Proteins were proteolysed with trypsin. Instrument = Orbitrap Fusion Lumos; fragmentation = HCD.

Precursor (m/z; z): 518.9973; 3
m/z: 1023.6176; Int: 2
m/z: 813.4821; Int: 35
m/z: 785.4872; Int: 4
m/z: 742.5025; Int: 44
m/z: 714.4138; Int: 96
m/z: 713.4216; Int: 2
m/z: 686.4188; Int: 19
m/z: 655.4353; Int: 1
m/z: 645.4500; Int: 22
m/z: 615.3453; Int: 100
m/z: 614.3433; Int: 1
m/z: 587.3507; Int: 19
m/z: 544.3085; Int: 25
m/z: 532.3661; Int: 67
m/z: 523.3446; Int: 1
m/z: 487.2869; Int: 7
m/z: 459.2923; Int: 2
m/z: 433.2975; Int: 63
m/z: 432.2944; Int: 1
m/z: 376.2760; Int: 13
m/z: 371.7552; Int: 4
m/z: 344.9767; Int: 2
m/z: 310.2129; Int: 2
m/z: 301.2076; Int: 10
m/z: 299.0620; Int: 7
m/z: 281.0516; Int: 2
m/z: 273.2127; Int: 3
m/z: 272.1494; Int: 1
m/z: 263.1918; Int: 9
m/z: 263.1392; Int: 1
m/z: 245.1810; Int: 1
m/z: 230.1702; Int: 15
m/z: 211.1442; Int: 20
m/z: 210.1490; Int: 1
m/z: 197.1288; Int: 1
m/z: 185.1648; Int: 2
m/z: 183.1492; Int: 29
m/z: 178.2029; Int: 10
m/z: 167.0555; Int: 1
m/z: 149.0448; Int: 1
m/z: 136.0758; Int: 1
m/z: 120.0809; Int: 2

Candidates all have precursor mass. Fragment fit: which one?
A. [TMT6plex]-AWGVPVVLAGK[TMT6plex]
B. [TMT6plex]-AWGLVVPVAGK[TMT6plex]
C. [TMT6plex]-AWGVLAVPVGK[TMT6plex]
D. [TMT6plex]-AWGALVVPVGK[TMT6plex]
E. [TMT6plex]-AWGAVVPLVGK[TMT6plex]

[TMT6plex]-AWGAVVPLVGK[TMT6plex], labeled E. The b and y ions that match come to 5 for A, 5 for B, 7 for C, 8 for D and 13 for E.

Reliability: secure
Fragment ions: 183.1492 -> internal PL-CO, 197.1288 -> internal VP, 211.1442 -> internal PL, 230.1702 -> tag ion, 273.2127 -> a1, 301.2076 -> b1, 310.2129 -> internal VPL, 371.7552 -> y5²⁺, 376.2760 -> y1, 433.2975 -> y2, 459.2923 -> a2, 487.2869 -> b2, 532.3661 -> y3, 544.3085 -> b3, 587.3507 -> a4, 615.3453 -> b4, 645.4500 -> y4, 686.4188 -> a5, 714.4138 -> b5, 742.5025 -> y5, 785.4872 -> a6, 813.4821 -> b6, 1023.6176 -> b8